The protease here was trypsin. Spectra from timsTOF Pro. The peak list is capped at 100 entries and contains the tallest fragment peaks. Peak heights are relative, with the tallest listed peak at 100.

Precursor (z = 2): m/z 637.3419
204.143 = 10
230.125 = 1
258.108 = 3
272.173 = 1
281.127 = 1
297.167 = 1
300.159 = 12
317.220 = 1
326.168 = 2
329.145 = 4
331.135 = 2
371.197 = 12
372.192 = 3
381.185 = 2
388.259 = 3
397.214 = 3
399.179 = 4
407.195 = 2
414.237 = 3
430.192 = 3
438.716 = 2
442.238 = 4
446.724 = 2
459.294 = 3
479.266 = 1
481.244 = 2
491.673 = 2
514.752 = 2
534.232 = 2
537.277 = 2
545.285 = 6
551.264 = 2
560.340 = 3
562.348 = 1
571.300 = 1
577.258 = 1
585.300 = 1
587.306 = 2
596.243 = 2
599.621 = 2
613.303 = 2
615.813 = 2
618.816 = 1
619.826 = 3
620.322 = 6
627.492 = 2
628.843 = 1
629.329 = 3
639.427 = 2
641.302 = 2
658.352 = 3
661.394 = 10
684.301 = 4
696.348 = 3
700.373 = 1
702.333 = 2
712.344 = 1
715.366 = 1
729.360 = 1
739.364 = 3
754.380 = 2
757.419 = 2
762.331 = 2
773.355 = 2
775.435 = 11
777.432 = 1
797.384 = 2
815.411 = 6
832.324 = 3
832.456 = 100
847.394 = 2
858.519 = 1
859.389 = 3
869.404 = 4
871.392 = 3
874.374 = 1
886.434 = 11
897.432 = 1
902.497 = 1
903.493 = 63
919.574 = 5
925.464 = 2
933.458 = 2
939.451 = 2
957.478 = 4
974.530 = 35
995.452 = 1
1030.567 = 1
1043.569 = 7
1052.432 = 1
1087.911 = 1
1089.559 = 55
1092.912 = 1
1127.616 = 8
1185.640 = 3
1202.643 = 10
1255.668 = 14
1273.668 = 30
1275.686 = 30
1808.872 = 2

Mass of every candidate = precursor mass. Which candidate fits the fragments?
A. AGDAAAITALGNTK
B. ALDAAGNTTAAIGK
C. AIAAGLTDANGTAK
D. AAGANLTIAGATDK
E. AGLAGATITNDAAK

B, namely ALDAAGNTTAAIGK.

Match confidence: 99%
Marked peaks: 317.220 [y3], 388.259 [y4], 459.294 [y5], 560.340 [y6], 661.394 [y7], 775.435 [y8], 832.456 [y9], 903.493 [y10], 974.530 [y11], 1089.559 [y12], 545.285 [y12++], 1202.643 [y13], 300.159 [b3], 371.197 [b4], 442.238 [b5], 613.303 [b7], 886.434 [b10], 957.478 [b11], 757.419 [y8-H2O], 479.266 [y11-NH3++], 481.244 [b6-H2O], 696.348 [b8-H2O], 797.384 [b9-H2O], 869.404 [b10-NH3], 939.451 [b11-H2O], 414.237 [a5], 585.300 [a7], 628.843 [precursor-NH3++], 258.108 [DAA internal]